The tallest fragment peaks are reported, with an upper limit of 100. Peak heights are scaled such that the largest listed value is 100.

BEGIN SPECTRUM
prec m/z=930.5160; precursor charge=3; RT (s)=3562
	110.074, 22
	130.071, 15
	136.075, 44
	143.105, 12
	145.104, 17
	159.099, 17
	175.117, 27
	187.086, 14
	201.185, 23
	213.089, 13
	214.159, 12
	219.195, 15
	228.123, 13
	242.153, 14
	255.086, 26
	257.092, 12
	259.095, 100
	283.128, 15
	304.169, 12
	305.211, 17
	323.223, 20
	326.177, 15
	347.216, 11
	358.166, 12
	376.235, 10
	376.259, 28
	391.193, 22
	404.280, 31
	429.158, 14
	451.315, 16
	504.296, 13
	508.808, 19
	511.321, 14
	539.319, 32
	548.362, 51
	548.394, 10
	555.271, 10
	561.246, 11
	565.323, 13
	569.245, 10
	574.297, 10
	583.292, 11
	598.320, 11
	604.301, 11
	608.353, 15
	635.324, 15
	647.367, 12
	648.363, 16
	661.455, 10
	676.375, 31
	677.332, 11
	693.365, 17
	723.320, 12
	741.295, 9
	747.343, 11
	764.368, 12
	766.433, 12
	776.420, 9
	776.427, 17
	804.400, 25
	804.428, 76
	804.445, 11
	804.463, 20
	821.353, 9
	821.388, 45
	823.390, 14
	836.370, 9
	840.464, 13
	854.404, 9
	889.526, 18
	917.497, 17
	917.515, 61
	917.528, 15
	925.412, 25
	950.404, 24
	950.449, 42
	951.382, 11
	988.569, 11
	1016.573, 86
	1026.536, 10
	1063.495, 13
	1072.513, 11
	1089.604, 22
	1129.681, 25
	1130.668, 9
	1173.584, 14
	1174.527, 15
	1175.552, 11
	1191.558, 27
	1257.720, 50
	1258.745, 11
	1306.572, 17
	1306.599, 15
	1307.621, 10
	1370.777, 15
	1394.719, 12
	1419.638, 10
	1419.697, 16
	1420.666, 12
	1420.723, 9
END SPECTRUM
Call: [iTRAQ8plex]-AYHQIVLQILDQLEGEMISER [0.99]
Elemental formula: C116[13C]7H201N32[15N]O38S | Monoisotopic mass: 2788.4736 Da | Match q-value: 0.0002 | Precursor neutral mass: 2788.526 Da | Order not fixed by the main ion series: A1-Y2, L13-E14, M17-I18, S19-E20
Identified fragments: 110.074 = imm(H), 136.075 = imm(Y), 175.117 = y1+, 305.211 = intact tag, 391.193 = y3+, 511.321 = a2+, 539.319 = b2+, 635.324 = y5+, 676.375 = b3+, 747.343 = y6-NH3+, 764.368 = y6+, 804.428 = b4+, 821.388 = y7+, 889.526 = a5+, 917.515 = b5+, 1016.573 = b6+, 1063.495 = y9+, 1129.681 = b7+, 1174.527 = y10-NH3+, 1191.558 = y10+, 1257.720 = b8+, 1306.599 = y11+, 1419.697 = y12+

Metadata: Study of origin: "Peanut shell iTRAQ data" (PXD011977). The sample was taken from Arachis hypogaea. Recorded for this sample: run type: fraction series; material: shell; extract: high-pH reversed-phase peptide fraction; itraq channels: mixed treatment conditions. Digestion: trypsin. Acquired on TripleTOF 5600.